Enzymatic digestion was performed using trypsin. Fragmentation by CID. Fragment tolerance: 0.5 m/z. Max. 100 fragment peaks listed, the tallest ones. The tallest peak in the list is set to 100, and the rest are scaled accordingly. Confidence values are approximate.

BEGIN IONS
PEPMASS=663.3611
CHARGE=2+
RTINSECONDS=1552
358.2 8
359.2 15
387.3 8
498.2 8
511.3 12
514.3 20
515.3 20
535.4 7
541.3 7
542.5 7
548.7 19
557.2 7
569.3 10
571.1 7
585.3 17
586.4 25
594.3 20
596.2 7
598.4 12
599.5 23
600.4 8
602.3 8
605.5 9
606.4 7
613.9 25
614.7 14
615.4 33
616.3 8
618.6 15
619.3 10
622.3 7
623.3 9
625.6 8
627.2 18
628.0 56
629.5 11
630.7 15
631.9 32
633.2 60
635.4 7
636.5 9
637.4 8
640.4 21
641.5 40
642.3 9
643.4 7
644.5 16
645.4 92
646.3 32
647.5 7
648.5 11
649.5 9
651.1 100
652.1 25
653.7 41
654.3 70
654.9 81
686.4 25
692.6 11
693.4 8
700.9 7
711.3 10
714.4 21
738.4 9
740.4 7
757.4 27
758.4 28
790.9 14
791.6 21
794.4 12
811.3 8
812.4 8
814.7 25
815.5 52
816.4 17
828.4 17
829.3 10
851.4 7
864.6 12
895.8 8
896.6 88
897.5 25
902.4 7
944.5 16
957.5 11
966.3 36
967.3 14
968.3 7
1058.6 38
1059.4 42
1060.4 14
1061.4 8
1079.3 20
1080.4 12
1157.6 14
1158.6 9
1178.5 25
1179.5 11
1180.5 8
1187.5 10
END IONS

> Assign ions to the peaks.
y(3)+: 387.3
y(4)+: 515.3
y(5)+: 586.4
y(6)+: 714.4
y(7)+: 815.5
y(8)+: 944.5
y(9)+: 1058.6
y(10)+: 1157.6
y(11)++: 628.0
b(5)+: 511.3
b(7)+: 740.4
b(8)+: 811.3
y(4)-NH3+: 498.2
b(6)-H2O+: 594.3
b(8)-NH3+: 794.4
precursor-H2O++: 654.3
y(7)+ 13C: 816.4
y(10)+ 13C: 1158.6

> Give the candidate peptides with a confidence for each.
  APVNETQAQVLR [0.99]

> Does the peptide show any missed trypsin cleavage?
No missed cleavages.

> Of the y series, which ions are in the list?
y3, y4, y5, y6, y7, y8, y9, y10 and y11.

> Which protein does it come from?
Radical SAM core domain-containing protein (CHLRE_09g390801v5, A0A2K3DE43), residues 1051 to 1062.

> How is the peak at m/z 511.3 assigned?
m/z 511.3 is b(5)+: the first 5 residues (APVNE), charge 1+.